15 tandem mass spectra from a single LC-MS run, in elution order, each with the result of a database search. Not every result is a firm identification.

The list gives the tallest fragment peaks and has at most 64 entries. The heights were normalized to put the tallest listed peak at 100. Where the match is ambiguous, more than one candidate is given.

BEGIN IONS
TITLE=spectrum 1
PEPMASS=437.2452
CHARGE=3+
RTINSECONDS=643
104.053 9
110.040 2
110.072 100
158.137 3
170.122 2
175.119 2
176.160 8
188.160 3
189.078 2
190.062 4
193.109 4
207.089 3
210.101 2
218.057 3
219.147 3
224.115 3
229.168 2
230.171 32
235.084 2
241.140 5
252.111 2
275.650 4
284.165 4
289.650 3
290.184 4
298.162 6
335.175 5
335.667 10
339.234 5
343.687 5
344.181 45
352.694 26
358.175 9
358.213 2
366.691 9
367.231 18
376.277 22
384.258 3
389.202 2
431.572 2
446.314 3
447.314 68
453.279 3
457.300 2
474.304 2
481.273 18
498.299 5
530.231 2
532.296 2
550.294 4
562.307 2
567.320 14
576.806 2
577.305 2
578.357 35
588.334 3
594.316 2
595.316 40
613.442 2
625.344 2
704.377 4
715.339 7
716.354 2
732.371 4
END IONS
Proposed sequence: (+229.16)-HNNHMAK(+229.16)
Confidence in the match: almost certain, 99%
Peak assignments: 376.28 -> y1 | 447.31 -> y2 | 578.36 -> y3 | 358.21 -> y4^2 | 367.23 -> b1 | 481.27 -> b2 | 241.14 -> b2^2 | 595.32 -> b3 | 298.16 -> b3^2 | 732.37 -> b4 | 366.69 -> b4^2 | 577.31 -> b3-H2O | 289.65 -> b3-NH3^2 | 358.18 -> b4-NH3^2 | 339.23 -> a1 | 453.28 -> a2 | 567.32 -> a3 | 704.38 -> a4 | 431.57 -> prec-NH3^3 | 224.12 -> int. NH-CO | 252.11 -> int. NH | 104.05 -> immonium M | 110.07 -> immonium H | 230.17 -> intact tag

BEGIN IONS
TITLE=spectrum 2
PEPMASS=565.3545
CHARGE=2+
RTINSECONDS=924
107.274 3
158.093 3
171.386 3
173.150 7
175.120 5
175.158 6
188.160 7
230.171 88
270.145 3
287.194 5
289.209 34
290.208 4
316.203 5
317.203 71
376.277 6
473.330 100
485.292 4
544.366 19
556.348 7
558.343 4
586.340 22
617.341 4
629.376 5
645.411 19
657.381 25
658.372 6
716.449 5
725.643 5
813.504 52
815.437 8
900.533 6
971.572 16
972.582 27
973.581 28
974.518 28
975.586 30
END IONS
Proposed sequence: (+229.16)-SPATAPK(+229.16)
Confidence in the match: highly likely, 90%
Peak assignments: 376.28 -> y1 | 473.33 -> y2 | 544.37 -> y3 | 645.41 -> y4 | 716.45 -> y5 | 813.50 -> y6 | 317.20 -> b1 | 485.29 -> b3 | 586.34 -> b4 | 657.38 -> b5 | 289.21 -> a1 | 558.34 -> a4 | 556.35 -> prec-H2O^2 | 270.15 -> int. PAT | 230.17 -> intact tag

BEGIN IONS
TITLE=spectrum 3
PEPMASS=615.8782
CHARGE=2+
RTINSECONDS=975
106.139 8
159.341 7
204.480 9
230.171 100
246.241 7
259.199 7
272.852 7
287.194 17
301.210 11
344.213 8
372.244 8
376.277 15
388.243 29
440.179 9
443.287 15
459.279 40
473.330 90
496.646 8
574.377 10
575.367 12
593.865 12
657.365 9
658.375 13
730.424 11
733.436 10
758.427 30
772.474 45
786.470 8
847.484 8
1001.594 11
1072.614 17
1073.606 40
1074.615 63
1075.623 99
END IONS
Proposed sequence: (+229.16)-GTAPTTPK(+229.16)
Confidence in the match: almost certain, 99%
Protein: Proteoglycan 4 (PRG4, Q92954)
Residues: 756-763
Protein's organism: Homo sapiens
Peak assignments: 376.28 -> y1 | 473.33 -> y2 | 574.38 -> y3 | 772.47 -> y5 | 287.19 -> b1 | 388.24 -> b2 | 459.28 -> b3 | 758.43 -> b6 | 259.20 -> a1 | 230.17 -> intact tag

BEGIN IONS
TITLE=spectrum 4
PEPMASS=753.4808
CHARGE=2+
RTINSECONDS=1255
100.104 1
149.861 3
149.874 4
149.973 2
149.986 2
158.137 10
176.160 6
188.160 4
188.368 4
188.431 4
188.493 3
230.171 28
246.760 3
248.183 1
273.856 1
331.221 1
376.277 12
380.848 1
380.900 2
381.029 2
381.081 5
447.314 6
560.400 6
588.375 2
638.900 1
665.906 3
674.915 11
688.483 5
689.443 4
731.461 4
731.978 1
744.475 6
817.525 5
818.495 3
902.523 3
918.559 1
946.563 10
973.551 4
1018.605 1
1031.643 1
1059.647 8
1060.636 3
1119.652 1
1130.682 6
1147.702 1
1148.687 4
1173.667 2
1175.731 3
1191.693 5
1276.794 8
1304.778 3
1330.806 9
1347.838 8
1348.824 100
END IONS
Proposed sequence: (+229.16)-TK(+229.16)EELAK(+229.16)
Confidence in the match: almost certain, 99%
Peak assignments: 376.28 -> y1 | 447.31 -> y2 | 560.40 -> y3 | 689.44 -> y4 | 818.50 -> y5 | 1175.73 -> y6 | 588.38 -> y6^2 | 331.22 -> b1 | 688.48 -> b2 | 817.53 -> b3 | 946.56 -> b4 | 1059.65 -> b5 | 1130.68 -> b6 | 744.48 -> prec-H2O^2 | 230.17 -> intact tag

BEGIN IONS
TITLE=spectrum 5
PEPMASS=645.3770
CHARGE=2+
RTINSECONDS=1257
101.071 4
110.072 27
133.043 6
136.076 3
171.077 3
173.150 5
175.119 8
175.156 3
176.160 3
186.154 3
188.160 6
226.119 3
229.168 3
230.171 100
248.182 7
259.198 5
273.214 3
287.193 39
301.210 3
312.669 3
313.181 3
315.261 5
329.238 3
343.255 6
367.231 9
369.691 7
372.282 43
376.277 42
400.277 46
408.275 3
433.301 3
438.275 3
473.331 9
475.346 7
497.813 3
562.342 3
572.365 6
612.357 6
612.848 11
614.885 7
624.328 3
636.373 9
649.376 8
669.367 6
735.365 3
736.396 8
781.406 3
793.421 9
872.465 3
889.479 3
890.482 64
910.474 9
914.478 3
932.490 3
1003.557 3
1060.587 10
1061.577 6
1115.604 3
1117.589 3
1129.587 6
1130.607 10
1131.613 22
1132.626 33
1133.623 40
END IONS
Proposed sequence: (+229.16)-GLPGSSGEK(+229.16)
Confidence in the match: almost certain, 99%
Protein: Collagen alpha-3(VI) chain (COL6A3, P12111)
Residues: 2122-2130
Protein's organism: Homo sapiens
Peak assignments: 376.28 -> y1 | 562.34 -> y3 | 649.38 -> y4 | 736.40 -> y5 | 793.42 -> y6 | 890.48 -> y7 | 1003.56 -> y8 | 287.19 -> b1 | 400.28 -> b2 | 914.48 -> b8 | 872.47 -> y7-H2O | 259.20 -> a1 | 372.28 -> a2 | 636.37 -> prec-H2O^2 | 230.17 -> intact tag

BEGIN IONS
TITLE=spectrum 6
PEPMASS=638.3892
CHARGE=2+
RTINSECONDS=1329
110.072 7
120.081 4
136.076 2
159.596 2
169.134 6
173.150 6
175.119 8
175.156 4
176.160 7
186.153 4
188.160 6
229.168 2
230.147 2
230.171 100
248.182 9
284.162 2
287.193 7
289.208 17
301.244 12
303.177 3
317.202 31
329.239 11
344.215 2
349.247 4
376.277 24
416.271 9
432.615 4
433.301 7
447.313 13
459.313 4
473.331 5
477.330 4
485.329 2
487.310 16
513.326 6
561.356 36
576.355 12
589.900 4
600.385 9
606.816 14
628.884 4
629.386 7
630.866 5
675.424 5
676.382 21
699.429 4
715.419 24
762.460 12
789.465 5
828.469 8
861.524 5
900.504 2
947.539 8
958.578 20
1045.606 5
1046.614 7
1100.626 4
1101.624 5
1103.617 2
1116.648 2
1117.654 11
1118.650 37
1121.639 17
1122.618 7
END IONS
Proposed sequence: (+229.16)-SPVSVEAK(+229.16) with an M+1 precursor
Confidence in the match: highly likely, 90%
Peak assignments: 376.28 -> y1 | 447.31 -> y2 | 576.36 -> y3 | 675.42 -> y4 | 762.46 -> y5 | 861.52 -> y6 | 958.58 -> y7 | 317.20 -> b1 | 513.33 -> b3 | 699.43 -> b5 | 828.47 -> b6 | 289.21 -> a1 | 485.33 -> a3 | 628.88 -> prec-H2O^2 | 284.16 -> int. PVS | 230.17 -> intact tag | 629.39 -> prec-H2O^2 13C

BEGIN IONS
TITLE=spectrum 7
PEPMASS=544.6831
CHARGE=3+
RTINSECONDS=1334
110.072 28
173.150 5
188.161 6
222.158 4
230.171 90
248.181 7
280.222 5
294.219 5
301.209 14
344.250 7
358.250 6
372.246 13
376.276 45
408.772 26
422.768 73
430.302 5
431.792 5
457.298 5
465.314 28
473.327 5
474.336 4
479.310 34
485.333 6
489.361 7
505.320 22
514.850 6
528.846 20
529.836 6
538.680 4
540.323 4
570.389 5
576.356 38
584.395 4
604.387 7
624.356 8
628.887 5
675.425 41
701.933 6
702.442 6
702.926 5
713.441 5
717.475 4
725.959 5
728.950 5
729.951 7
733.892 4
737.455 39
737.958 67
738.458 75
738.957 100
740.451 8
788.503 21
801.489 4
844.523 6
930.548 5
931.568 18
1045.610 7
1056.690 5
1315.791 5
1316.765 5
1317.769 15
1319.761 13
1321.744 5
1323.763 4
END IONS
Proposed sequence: (+229.16)-K(+229.16)QEIVAEK(+229.16)
Confidence in the match: almost certain, 99%
Protein: Coronin-1C (CORO1C, Q9ULV4)
Residues: 205-212
Protein's organism: Homo sapiens
Peak assignments: 376.28 -> y1 | 505.32 -> y2 | 576.36 -> y3 | 675.43 -> y4 | 788.50 -> y5 | 1045.61 -> y7 | 294.22 -> b1^2 | 358.25 -> b2^2 | 844.52 -> b3 | 422.77 -> b3^2 | 479.31 -> b4^2 | 1056.69 -> b5 | 528.85 -> b5^2 | 628.89 -> b7^2 | 538.68 -> prec-H2O^3 | 230.17 -> intact tag

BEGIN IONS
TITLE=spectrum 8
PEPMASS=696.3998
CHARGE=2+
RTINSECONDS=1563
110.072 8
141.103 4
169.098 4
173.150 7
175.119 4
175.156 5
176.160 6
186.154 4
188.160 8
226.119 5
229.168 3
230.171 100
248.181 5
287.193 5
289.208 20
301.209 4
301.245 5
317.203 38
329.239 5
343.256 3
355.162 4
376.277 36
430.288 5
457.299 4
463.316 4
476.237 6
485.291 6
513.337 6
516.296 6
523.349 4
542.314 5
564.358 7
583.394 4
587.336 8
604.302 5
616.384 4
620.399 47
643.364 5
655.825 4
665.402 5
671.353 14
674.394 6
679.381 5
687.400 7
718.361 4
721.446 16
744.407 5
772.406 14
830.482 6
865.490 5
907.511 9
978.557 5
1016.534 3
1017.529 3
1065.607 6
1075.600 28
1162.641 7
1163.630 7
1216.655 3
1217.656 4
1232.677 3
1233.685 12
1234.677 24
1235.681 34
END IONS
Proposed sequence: (+229.16)-SPAGETPFK(+229.16)
Confidence in the match: almost certain, 99%
Protein: Protein O-glucosyltransferase 3 (POGLUT3, Q7Z4H8)
Residues: 65-73
Protein's organism: Homo sapiens
Peak assignments: 376.28 -> y1 | 523.35 -> y2 | 620.40 -> y3 | 721.45 -> y4 | 907.51 -> y6 | 978.56 -> y7 | 1075.60 -> y8 | 317.20 -> b1 | 485.29 -> b3 | 542.31 -> b4 | 671.35 -> b5 | 772.41 -> b6 | 1016.53 -> b8 | 289.21 -> a1 | 457.30 -> a3 | 643.36 -> a5 | 744.41 -> a6 | 687.40 -> prec-H2O^2 | 226.12 -> int. PAG | 355.16 -> int. PAGE | 230.17 -> intact tag | 1017.53 -> b8 13C

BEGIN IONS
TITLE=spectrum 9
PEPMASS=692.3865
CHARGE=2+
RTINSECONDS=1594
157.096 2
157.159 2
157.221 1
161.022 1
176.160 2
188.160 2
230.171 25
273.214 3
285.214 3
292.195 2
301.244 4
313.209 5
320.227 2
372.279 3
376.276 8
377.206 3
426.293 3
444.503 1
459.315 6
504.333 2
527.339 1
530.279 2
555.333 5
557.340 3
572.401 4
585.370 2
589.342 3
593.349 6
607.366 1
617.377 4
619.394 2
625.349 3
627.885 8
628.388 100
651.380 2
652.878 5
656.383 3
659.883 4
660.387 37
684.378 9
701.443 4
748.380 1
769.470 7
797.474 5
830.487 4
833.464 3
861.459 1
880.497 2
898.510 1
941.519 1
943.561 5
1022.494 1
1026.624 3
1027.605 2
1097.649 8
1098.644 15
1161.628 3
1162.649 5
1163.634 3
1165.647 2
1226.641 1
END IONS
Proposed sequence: (+229.16)-M(+15.99)LEEIM(+15.99)K(+229.16)
Confidence in the match: highly likely, 90%
Protein: Fibrinogen gamma chain (FGG, P02679)
Residues: 115-121
Protein's organism: Homo sapiens
Peak assignments: 376.28 -> y1 | 377.21 -> b1 | 748.38 -> b4 | 861.46 -> b5 | 459.32 -> y2-CH4SO | 572.40 -> y3-CH4SO | 701.44 -> y4-CH4SO | 830.49 -> y5-CH4SO | 943.56 -> y6-CH4SO | 426.29 -> b2-CH4SO | 555.33 -> b3-CH4SO | 684.38 -> b4-CH4SO | 833.46 -> a5 | 660.39 -> prec-CH4SO^2 | 230.17 -> intact tag

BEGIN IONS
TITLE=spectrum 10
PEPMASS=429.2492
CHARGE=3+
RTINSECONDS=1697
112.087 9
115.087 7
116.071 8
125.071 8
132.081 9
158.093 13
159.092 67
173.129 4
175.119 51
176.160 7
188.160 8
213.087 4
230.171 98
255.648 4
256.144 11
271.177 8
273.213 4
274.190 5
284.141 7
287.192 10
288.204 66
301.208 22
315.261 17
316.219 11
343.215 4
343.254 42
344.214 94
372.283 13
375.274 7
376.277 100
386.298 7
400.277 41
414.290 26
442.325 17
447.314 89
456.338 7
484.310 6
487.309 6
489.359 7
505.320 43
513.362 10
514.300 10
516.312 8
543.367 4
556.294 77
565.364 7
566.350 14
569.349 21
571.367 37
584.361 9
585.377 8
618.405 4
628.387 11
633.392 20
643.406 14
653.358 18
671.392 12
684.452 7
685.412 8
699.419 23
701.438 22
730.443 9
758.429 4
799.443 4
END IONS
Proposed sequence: (+229.16)-NPDPWAK(+229.16)
Confidence in the match: highly likely, 95%
Protein: Serotransferrin (TF, P02787)
Residues: 565-571
Protein's organism: Homo sapiens
Peak assignments: 376.28 -> y1 | 447.31 -> y2 | 633.39 -> y3 | 730.44 -> y4 | 344.21 -> b1 | 556.29 -> b3 | 316.22 -> a1 | 159.09 -> immonium W | 230.17 -> intact tag

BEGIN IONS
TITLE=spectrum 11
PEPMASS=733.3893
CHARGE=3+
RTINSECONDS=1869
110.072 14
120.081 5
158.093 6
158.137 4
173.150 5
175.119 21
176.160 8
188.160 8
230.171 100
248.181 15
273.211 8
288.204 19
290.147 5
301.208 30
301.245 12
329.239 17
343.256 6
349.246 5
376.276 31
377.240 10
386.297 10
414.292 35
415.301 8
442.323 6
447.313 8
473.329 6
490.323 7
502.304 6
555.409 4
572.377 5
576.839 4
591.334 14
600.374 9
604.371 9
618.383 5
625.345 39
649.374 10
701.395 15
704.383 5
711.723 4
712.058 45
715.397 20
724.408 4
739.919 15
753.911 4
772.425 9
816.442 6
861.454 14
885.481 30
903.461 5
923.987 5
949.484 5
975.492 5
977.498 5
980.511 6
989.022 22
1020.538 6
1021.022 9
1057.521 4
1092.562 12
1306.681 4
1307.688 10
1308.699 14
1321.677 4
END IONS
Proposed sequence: no reliable match

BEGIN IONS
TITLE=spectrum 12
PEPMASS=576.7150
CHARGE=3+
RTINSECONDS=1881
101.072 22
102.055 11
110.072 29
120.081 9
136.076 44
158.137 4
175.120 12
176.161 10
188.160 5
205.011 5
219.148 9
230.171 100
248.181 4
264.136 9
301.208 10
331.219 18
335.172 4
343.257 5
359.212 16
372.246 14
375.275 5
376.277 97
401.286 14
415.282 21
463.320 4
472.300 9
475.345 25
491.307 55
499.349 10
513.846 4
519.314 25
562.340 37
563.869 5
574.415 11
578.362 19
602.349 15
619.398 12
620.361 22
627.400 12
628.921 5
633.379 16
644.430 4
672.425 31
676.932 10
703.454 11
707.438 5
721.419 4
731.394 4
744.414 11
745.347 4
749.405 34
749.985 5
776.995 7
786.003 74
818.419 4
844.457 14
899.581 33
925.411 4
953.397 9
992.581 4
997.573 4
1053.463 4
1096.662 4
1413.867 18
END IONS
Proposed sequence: (+229.16)-ELK(+229.16)PVEVVK(+229.16)
Confidence in the match: almost certain, 99%
Protein: Titin (TTN, Q8WZ42)
Residues: 5887-5895
Protein's organism: Homo sapiens
Peak assignments: 376.28 -> y1 | 475.35 -> y2 | 574.42 -> y3 | 703.45 -> y4 | 899.58 -> y6 | 628.92 -> y7^2 | 359.21 -> b1 | 472.30 -> b2 | 415.28 -> b3^2 | 627.40 -> b7^2 | 676.93 -> b8^2 | 331.22 -> a1 | 102.06 -> immonium E | 230.17 -> intact tag

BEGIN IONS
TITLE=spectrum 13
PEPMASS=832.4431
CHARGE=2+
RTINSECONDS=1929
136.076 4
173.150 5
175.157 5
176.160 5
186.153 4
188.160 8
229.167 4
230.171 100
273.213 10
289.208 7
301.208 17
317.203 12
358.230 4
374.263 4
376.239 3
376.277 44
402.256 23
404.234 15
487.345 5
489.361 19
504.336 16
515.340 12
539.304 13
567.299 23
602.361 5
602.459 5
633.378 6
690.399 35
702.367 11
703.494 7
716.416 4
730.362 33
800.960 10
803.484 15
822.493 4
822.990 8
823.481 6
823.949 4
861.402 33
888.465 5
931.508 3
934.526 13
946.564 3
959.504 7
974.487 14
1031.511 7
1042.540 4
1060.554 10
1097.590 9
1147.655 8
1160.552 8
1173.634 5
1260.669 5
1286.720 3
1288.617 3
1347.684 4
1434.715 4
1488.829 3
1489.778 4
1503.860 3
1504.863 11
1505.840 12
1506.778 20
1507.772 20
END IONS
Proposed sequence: (+229.16)-SSYYMIGEQK(+229.16)
Confidence in the match: almost certain, 99%
Protein: Nicotinamide N-methyltransferase (NNMT, P40261)
Residues: 201-210
Protein's organism: Homo sapiens
Peak assignments: 376.28 -> y1 | 504.34 -> y2 | 633.38 -> y3 | 690.40 -> y4 | 803.48 -> y5 | 934.53 -> y6 | 1097.59 -> y7 | 1347.68 -> y9 | 317.20 -> b1 | 404.23 -> b2 | 567.30 -> b3 | 730.36 -> b4 | 861.40 -> b5 | 974.49 -> b6 | 1031.51 -> b7 | 1160.55 -> b8 | 1288.62 -> b9 | 289.21 -> a1 | 376.24 -> a2 | 539.30 -> a3 | 702.37 -> a4 | 136.08 -> immonium Y | 230.17 -> intact tag

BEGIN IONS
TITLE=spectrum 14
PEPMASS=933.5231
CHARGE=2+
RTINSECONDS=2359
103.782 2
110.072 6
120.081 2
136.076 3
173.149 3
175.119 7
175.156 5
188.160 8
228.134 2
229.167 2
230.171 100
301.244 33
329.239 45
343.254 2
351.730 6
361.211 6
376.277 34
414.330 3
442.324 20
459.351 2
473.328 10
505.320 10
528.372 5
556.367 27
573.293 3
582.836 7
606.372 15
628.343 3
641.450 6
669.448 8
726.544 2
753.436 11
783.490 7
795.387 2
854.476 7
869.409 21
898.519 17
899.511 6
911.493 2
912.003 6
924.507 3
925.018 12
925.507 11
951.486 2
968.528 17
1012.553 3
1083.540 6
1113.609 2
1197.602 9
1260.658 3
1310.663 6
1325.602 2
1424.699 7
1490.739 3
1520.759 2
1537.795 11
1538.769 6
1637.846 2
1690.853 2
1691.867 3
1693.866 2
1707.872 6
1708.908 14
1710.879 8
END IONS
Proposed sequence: (+229.16)-VINLNDNTFTEK(+229.16)
Confidence in the match: almost certain, 99%
Protein: Ran GTPase-activating protein 1 (RANGAP1, P46060)
Residues: 240-251
Protein's organism: Homo sapiens
Peak assignments: 376.28 -> y1 | 505.32 -> y2 | 606.37 -> y3 | 753.44 -> y4 | 854.48 -> y5 | 968.53 -> y6 | 1083.54 -> y7 | 1197.60 -> y8 | 1310.66 -> y9 | 1424.70 -> y10 | 1537.80 -> y11 | 329.24 -> b1 | 442.32 -> b2 | 556.37 -> b3 | 669.45 -> b4 | 783.49 -> b5 | 898.52 -> b6 | 1012.55 -> b7 | 1113.61 -> b8 | 1260.66 -> b9 | 1490.74 -> b11 | 951.49 -> y6-NH3 | 1520.76 -> y11-NH3 | 301.24 -> a1 | 414.33 -> a2 | 528.37 -> a3 | 641.45 -> a4 | 924.51 -> prec-H2O^2 | 925.02 -> prec-NH3^2 | 228.13 -> int. IN | 120.08 -> immonium F | 230.17 -> intact tag

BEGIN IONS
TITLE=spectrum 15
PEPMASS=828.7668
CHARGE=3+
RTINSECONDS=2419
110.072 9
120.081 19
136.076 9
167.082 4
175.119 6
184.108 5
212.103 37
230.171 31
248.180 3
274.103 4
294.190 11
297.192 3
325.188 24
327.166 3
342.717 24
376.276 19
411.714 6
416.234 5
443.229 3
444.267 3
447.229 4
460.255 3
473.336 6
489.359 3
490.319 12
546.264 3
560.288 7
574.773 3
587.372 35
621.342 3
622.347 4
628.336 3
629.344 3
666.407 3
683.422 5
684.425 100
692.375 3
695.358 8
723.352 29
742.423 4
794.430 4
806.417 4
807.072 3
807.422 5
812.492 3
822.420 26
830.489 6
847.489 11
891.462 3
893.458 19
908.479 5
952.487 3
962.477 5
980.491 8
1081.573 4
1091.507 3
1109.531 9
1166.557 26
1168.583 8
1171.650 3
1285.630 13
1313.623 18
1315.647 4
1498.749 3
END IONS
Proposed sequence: (+229.16)-GESGYVASEGFPNLYPPNK(+229.16)
Confidence in the match: almost certain, 99%
Protein: Procollagen C-endopeptidase enhancer 1 (PCOLCE, Q15113)
Residues: 43-61
Protein's organism: Homo sapiens
Peak assignments: 376.28 -> y1 | 490.32 -> y2 | 587.37 -> y3 | 294.19 -> y3^2 | 684.43 -> y4 | 342.72 -> y4^2 | 847.49 -> y5 | 416.23 -> b2 | 560.29 -> b4 | 723.35 -> b5 | 822.42 -> b6 | 893.46 -> b7 | 980.49 -> b8 | 1109.53 -> b9 | 1166.56 -> b10 | 1313.62 -> b11 | 962.48 -> b8-H2O | 695.36 -> a5 | 794.43 -> a6 | 1285.63 -> a11 | 184.11 -> int. PN-CO | 212.10 -> int. PN | 274.10 -> int. ESG | 325.19 -> int. PNL | 120.08 -> immonium F | 136.08 -> immonium Y | 230.17 -> intact tag

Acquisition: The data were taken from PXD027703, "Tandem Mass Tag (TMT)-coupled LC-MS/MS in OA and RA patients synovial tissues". The sample material stems from Homo sapiens. Digest: trypsin. The fragmentation method was HCD, and the measurements were made on Q Exactive.